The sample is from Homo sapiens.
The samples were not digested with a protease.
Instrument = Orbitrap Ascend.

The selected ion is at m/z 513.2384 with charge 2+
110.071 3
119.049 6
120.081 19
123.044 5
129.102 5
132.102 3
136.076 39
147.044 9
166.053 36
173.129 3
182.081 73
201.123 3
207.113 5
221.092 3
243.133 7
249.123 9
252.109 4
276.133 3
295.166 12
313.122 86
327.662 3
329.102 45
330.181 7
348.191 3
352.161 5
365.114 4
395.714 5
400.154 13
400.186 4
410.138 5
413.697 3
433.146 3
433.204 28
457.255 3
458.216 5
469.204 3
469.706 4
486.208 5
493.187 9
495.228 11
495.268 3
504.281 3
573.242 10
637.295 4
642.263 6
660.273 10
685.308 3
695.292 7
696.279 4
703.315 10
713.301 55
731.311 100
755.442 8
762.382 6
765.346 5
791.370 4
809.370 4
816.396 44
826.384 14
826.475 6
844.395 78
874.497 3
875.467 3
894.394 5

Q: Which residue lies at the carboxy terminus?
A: Tyrosine, i.e. Y.

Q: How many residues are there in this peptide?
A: Peptide length = 9 residues.

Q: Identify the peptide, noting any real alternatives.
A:
  SFNHSSALY [confident, 99%]

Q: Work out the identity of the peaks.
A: 731.311 b7; 844.395 b8; 182.081 y1; 713.301 b7-H2O; 816.396 a8; 136.076 immonium Y; 120.081 immonium F; 826.384 b8-H2O; 295.166 y2; 703.315 a7; 573.242 b5; 660.273 b6; 642.263 b6-H2O; 207.113 a2; 458.216 a4; 486.208 b4; 252.109 int. NH; 791.370 y7; 110.071 immonium H; 348.191 y3-H2O; 413.697 b8-H2O^2